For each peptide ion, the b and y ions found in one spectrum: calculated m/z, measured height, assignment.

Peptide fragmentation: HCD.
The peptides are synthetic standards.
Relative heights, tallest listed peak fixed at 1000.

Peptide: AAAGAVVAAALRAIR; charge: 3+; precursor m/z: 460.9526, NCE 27
143.081 ... 274 (b2)
175.119 ... 23 (y1)
214.119 ... 54 (b3)
271.140 ... 52 (b4)
314.716 ... 2 (y5²⁺)
342.177 ... 34 (b5)
350.235 ... 5 (y6²⁺)
359.240 ... 3 (y3)
385.753 ... 17 (y7²⁺)
421.272 ... 89 (y8²⁺)
441.246 ... 12 (b6)
470.806 ... 306 (y9²⁺)
515.341 ... 1 (y4)
520.340 ... 321 (y10²⁺)
540.314 ... 3 (b7)
555.859 ... 165 (y11²⁺)
584.370 ... 688 (y12²⁺)
619.888 ... 1000 (y13²⁺)
655.407 ... 94 (y14²⁺)
770.500 ... 1 (y7)
841.537 ... 2 (y8)

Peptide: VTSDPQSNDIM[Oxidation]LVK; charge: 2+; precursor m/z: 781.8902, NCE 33
147.113 ... 208 (y1)
201.123 ... 474 (b2)
246.181 ... 114 (y2)
288.155 ... 11 (b3)
359.265 ... 94 (y3)
403.182 ... 166 (b4)
500.235 ... 15 (b5)
506.301 ... 135 (y4)
532.276 ... 25 (y9²⁺)
580.803 ... 1000 (y10²⁺)
619.385 ... 108 (y5)
628.294 ... 28 (b6)
638.316 ... 51 (y11²⁺)
715.326 ... 15 (b7)
734.412 ... 77 (y6)
829.369 ... 8 (b8)
848.455 ... 117 (y7)
935.487 ... 406 (y8)
944.396 ... 18 (b9)
1057.480 ... 14 (b10)
1063.545 ... 107 (y9)
1160.598 ... 528 (y10)
1204.515 ... 8 (b11)
1275.625 ... 49 (y11)
1317.599 ... 6 (b12)
1362.657 ... 115 (y12)
1463.705 ... 10 (y13)

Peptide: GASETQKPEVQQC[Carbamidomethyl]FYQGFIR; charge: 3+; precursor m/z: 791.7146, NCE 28
129.066 ... 148 (b2)
175.119 ... 265 (y1)
216.098 ... 223 (b3)
288.203 ... 140 (y2)
345.140 ... 97 (b4)
435.271 ... 100 (y3)
446.188 ... 119 (b5)
492.293 ... 623 (y4)
514.256 ... 120 (b10²⁺)
545.761 ... 108 (y8²⁺)
574.247 ... 131 (b6)
578.286 ... 127 (b11²⁺)
609.790 ... 39 (y9²⁺)
620.352 ... 596 (y5)
642.315 ... 141 (b12²⁺)
673.819 ... 56 (y10²⁺)
702.342 ... 111 (b7)
722.330 ... 112 (b13²⁺)
783.415 ... 1000 (y6)
836.401 ... 265 (y13²⁺)
900.448 ... 348 (y14²⁺)
928.437 ... 192 (b9)
930.483 ... 791 (y7)
964.478 ... 69 (y15²⁺)
1015.002 ... 289 (y16²⁺)
1027.505 ... 365 (b10)
1079.523 ... 73 (y17²⁺)
1090.514 ... 788 (y8)
1123.039 ... 116 (y18²⁺)
1155.564 ... 193 (b11)
1218.572 ... 481 (y9)
1283.623 ... 92 (b12)
1346.631 ... 132 (y10)
1671.795 ... 88 (y13)

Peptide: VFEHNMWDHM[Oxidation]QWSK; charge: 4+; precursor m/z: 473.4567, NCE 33
147.113 ... 1000 (y1)
234.145 ... 542 (y2)
247.144 ... 82 (b2)
416.692 ... 270 (y6²⁺)
420.224 ... 316 (y3)
505.880 ... 541 (y11³⁺)
548.283 ... 162 (y4)
548.894 ... 49 (y12³⁺)
567.245 ... 165 (y8²⁺)
597.917 ... 322 (y13³⁺)
632.766 ... 131 (y9²⁺)
672.268 ... 36 (b10²⁺)
689.787 ... 285 (y10²⁺)
695.318 ... 224 (y5)
758.316 ... 282 (y11²⁺)
758.329 ... 282 (b6)
822.838 ... 52 (y12²⁺)
832.377 ... 150 (y6)
947.404 ... 89 (y7)
1133.483 ... 55 (y8)
1264.524 ... 42 (y9)

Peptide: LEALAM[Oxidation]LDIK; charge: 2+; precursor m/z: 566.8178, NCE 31
147.113 ... 166 (y1)
243.134 ... 1000 (b2)
260.197 ... 177 (y2)
314.171 ... 533 (b3)
353.694 ... 21 (y6²⁺)
375.224 ... 74 (y3)
410.236 ... 76 (y7²⁺)
427.255 ... 44 (b4)
445.754 ... 25 (y8²⁺)
488.308 ... 84 (y4)
498.292 ... 18 (b5)
510.276 ... 42 (y9²⁺)
635.343 ... 159 (y5)
645.328 ... 17 (b6)
706.380 ... 546 (y6)
758.412 ... 21 (b7)
819.464 ... 283 (y7)
873.439 ... 47 (b8)
890.502 ... 873 (y8)
1019.544 ... 215 (y9)

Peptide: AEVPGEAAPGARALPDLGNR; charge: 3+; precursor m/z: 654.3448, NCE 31
175.119 ... 24 (y1)
201.087 ... 485 (b2)
300.155 ... 71 (b3)
336.177 ... 8 (y6²⁺)
346.183 ... 5 (y3)
397.208 ... 6 (b4)
459.267 ... 196 (y4)
570.318 ... 9 (y11²⁺)
618.844 ... 223 (y12²⁺)
645.844 ... 8 (b14²⁺)
654.363 ... 178 (y13²⁺)
671.347 ... 30 (y6)
689.881 ... 179 (y14²⁺)
754.402 ... 110 (y15²⁺)
782.913 ... 325 (y16²⁺)
784.431 ... 20 (y7)
831.440 ... 1000 (y17²⁺)
855.468 ... 16 (y8)
880.974 ... 45 (y18²⁺)
1106.559 ... 10 (b12)

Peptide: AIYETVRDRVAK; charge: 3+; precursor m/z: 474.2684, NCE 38
147.113 ... 70 (y1)
185.128 ... 82 (b2)
218.150 ... 59 (y2)
317.218 ... 19 (y3)
372.727 ... 5 (y6²⁺)
422.262 ... 16 (y7²⁺)
472.785 ... 139 (y8²⁺)
473.319 ... 74 (y4)
537.307 ... 171 (y9²⁺)
552.793 ... 5 (b9²⁺)
588.346 ... 57 (y5)
602.328 ... 18 (b10²⁺)
618.838 ... 1000 (y10²⁺)
675.380 ... 107 (y11²⁺)
744.448 ... 5 (y6)
944.564 ... 3 (y8)

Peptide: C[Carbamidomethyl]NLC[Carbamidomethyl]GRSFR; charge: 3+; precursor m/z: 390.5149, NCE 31
175.119 ... 837 (y1)
275.081 ... 46 (b2)
283.164 ... 28 (y4²⁺)
311.675 ... 859 (y5²⁺)
322.187 ... 40 (y2)
388.165 ... 35 (b3)
391.690 ... 965 (y6²⁺)
409.219 ... 217 (y3)
448.232 ... 1000 (y7²⁺)
505.253 ... 951 (y8²⁺)

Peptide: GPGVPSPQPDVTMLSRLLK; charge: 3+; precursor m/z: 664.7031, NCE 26
147.113 ... 8 (y1)
155.081 ... 17 (b2)
212.103 ... 65 (b3)
311.171 ... 175 (b4)
616.414 ... 3 (y5)
636.871 ... 12 (y11²⁺)
749.427 ... 126 (y13²⁺)
792.943 ... 26 (y14²⁺)
841.469 ... 1000 (y15²⁺)
891.003 ... 8 (y16²⁺)
919.514 ... 27 (y17²⁺)
961.586 ... 4 (y8)
1060.655 ... 3 (y9)
1272.734 ... 24 (y11)

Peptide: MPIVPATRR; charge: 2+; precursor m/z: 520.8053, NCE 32
175.119 ... 417 (y1)
229.101 ... 157 (b2)
300.682 ... 217 (y5²⁺)
331.220 ... 81 (y2)
342.185 ... 690 (b3)
350.217 ... 130 (y6²⁺)
406.759 ... 84 (y7²⁺)
441.253 ... 205 (b4)
455.285 ... 834 (y8²⁺)
600.358 ... 1000 (y5)
699.426 ... 241 (y6)
812.510 ... 124 (y7)
866.492 ... 94 (b8)

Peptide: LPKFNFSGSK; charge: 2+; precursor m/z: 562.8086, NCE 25
147.113 ... 29 (y1)
211.144 ... 78 (b2)
234.145 ... 14 (y2)
291.166 ... 14 (y3)
339.239 ... 49 (b3)
378.198 ... 18 (y4)
457.740 ... 429 (y8²⁺)
486.307 ... 23 (b4)
506.267 ... 1000 (y9²⁺)
525.267 ... 17 (y5)
600.350 ... 5 (b5)
639.310 ... 59 (y6)
747.419 ... 5 (b6)
786.378 ... 191 (y7)
834.451 ... 10 (b7)
891.472 ... 4 (b8)
914.473 ... 172 (y8)
978.504 ... 23 (b9)
1011.526 ... 68 (y9)